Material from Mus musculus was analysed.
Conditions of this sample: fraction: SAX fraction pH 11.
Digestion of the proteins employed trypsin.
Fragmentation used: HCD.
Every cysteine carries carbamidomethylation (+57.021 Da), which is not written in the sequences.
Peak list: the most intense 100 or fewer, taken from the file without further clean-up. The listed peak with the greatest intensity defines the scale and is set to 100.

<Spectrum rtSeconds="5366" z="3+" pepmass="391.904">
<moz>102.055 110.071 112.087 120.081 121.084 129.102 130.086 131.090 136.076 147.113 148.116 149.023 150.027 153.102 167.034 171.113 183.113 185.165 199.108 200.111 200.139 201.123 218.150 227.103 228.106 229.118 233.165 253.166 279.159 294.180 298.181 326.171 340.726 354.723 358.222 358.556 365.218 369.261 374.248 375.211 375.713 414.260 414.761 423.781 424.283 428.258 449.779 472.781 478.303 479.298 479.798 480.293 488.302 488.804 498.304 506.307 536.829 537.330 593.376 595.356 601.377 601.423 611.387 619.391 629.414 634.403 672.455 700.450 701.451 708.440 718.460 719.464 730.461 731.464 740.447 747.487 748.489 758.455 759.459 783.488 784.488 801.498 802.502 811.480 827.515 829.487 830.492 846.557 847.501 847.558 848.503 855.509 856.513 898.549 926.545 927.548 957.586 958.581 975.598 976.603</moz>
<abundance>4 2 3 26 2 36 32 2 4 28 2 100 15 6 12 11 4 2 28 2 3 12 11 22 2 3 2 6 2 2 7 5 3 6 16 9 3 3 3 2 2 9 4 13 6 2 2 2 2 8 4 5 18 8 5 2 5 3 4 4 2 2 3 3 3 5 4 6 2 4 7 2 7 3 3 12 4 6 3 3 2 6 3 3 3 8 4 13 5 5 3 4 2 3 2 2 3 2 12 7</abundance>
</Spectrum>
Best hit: TPEVIRLFAK (0.99)
Mods: none; Bonds covered: 9 of 9; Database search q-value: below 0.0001; Taxon: Mus musculus; Measured neutral mass: 1172.690 Da; Order not shown by the fragments: none
Peak labels: 147.113 y1, 218.150 y2, 365.218 y3, 183.113 y3^2, 478.303 y4, 634.403 y5, 747.487 y6, 374.248 y6^2, 846.557 y7, 423.781 y7^2, 975.598 y8, 488.302 y8^2, 536.829 y9^2, 358.222 y9^3, 199.108 b2, 129.102 y1-H2O, 130.086 y1-NH3, 200.139 y2-H2O, 201.123 y2-NH3, 730.461 y6-NH3, 957.586 y8-H2O, 479.298 y8-H2O^2, 171.113 a2, 326.171 int PEV, 369.261 int VIR, 498.304 int EVIR, 595.356 int PEVIR, 708.440 int PEVIRL, 102.055 imm. E, 112.087 imm. R-NH3, 120.081 imm. F, 121.084 imm. F+i, 131.090 y1-NH3+i, 148.116 y1+i, 200.111 b2+i, 358.556 y9^3+i, 424.283 y7^2+i, 479.798 y8-H2O^2+i, 488.804 y8^2+i, 537.330 y9^2+i, 731.464 y6-NH3+i, 748.489 y6+i, 847.558 y7+i, 958.581 y8-H2O+i, 976.603 y8+i